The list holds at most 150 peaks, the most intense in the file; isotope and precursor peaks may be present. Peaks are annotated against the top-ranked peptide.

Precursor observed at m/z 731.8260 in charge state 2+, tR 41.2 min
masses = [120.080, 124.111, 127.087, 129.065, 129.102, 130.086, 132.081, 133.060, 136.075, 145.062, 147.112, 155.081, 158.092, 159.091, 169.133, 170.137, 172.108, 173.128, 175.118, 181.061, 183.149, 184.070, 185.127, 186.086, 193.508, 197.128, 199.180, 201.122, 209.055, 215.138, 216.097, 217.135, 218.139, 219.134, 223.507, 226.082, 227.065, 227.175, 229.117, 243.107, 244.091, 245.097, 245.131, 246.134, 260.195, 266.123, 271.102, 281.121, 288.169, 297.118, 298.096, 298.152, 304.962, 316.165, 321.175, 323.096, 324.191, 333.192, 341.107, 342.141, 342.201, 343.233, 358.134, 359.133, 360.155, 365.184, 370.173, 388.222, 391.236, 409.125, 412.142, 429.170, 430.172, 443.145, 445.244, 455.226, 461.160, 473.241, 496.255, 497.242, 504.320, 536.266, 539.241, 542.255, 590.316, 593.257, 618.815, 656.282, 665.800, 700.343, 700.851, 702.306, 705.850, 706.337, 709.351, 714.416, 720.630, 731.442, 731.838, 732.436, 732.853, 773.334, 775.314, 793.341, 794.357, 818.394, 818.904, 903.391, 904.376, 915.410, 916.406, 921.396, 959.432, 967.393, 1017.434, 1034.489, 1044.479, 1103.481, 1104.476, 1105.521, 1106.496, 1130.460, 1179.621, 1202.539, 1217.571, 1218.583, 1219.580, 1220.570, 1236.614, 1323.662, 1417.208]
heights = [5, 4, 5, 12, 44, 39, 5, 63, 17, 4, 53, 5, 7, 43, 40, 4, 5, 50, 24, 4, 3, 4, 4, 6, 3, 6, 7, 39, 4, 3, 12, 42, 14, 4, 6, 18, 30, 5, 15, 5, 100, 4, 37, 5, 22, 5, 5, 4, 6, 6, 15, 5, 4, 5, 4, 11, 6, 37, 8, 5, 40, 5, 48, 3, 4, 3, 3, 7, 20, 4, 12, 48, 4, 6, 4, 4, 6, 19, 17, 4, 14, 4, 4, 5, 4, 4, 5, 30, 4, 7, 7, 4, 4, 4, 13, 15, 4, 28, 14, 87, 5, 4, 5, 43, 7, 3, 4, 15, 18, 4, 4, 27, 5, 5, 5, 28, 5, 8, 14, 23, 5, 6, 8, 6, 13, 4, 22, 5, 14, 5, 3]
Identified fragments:
y1 +K 147.11
y2 +W 333.19
y3 +Y 496.26
y4 +C(cam) 656.28
y5 +H 793.34
y6 +Q 921.40
y7 +L 1034.49
y8 +A 1105.52
b2 +DQ 244.09
b3 +N 358.13
b4 +A 429.17
b5 +L 542.26
b8 +QHC(cam) 967.39
b9 +Y 1130.46
y1-H2O 129.10
y1-NH3 130.09
y2-NH3 316.17
y6-NH3 904.38
y9-NH3 1202.54
y10-NH3^2+ 665.80
b2-H2O 226.08
b2-NH3 227.07
b3-NH3 341.11
b4-NH3 412.14
a2 216.10
int NA-CO 158.09
int AL 185.13
int NA 186.09
int QN 243.11
int QH 266.12
int HC(cam) 298.10
int HC(cam)Y 461.16
int LQHC(cam) 539.24
immonium Y 136.08
immonium W 159.09
b2 isotope 245.10
b4 isotope 430.17
Leading candidate: DQNALQHC(cam)YWK (0.99)
PTMs: carbamidomethylation on C8
Molecular formula: C64H91N19O19S
Calculated mass: 1461.6459 Da
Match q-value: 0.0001
Species: Mus musculus
Probable second peptide in the scan: LMLSTSEYSQSSK [z=2] - b2 245.13, y3 321.18, b4 445.24, y5 536.27, y10 1103.48

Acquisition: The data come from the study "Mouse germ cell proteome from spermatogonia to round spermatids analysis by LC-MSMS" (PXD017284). The analysed material came from Mus musculus. Experimental condition: material: male germ cells; fraction: fraction 2. For digestion, trypsin was used. Instrument = Q Exactive HF; fragmentation = HCD.